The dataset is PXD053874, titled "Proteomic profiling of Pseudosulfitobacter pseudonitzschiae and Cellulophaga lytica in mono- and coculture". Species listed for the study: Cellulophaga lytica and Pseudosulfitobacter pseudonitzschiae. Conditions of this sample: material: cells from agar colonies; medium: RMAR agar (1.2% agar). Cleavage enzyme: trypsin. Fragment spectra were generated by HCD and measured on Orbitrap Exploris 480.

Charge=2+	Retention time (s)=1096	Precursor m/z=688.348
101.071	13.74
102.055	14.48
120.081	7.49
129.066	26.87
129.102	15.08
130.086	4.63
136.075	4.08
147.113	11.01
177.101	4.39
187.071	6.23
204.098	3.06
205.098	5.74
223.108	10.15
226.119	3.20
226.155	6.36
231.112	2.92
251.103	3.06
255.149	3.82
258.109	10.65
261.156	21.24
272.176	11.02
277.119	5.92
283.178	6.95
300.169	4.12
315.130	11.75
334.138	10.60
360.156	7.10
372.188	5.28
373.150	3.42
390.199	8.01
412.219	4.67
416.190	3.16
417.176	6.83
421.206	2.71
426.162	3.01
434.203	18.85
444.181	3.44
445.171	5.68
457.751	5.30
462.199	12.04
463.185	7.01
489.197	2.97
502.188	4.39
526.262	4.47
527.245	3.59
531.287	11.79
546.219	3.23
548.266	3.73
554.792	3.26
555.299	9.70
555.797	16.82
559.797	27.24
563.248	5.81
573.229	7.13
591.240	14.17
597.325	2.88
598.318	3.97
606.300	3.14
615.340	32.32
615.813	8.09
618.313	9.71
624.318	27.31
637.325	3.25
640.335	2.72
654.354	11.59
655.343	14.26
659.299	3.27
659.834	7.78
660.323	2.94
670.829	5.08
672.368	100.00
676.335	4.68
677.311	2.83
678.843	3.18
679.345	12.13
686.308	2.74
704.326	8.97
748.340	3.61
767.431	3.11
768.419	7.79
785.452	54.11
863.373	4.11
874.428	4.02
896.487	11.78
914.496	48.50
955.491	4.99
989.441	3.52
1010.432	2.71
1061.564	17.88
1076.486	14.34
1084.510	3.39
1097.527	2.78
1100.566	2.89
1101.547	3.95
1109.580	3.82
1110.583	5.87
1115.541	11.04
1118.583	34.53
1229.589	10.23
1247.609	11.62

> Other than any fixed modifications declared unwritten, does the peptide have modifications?
No modifications to list.

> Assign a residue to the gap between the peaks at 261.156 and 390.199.
Taking the difference yields 129.043, in agreement with glutamate (E), residue mass 129.043.

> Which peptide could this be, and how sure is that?
GAEGFEIGPKENK
Confidence: very high, 99%

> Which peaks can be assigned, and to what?
101.071 (a2); 102.055 (imm(E)); 120.081 (imm(F)); 129.066 (b2); 129.102 (y1-18); 130.086 (y1-17); 147.113 (y1); 177.101 (GF-28 internal); 187.071 (EG internal); 205.098 (GF internal); 226.155 (PK internal); 258.109 (b3); 261.156 (y2); 277.119 (FE internal); 283.178 (GPK internal); 315.130 (b4); 334.138 (EGF internal); 372.188 (y3-18); 390.199 (y3); 412.219 (GPKE internal); 434.203 (a5); 457.751 (y8^2); 462.199 (b5); 463.185 (EGFE internal); 531.287 (y9^2); 559.797 (y10^2); 563.248 (a6); 573.229 (b6-18); 591.240 (b6); 598.318 (y5-17); 624.318 (y11^2); 654.354 (y6-18); 655.343 (y6-17); 659.834 (y12^2); 672.368 (y6); 676.335 (a7); 679.345 (p-18^2); 686.308 (b7-18); 704.326 (b7); 768.419 (y7-17); 785.452 (y7); 896.487 (y8-18); 914.496 (y8); 1061.564 (y9); 1097.527 (b11-18); 1100.566 (y10-18); 1115.541 (b11); 1118.583 (y10); 1229.589 (b12)

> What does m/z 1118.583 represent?
Peak m/z 1118.583 -> y10: the last 10 residues (GFEIGPKENK), charge 1+.

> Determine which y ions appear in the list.
y1, y2, y3, y6, y7, y8, y9, y10, y11 and y12.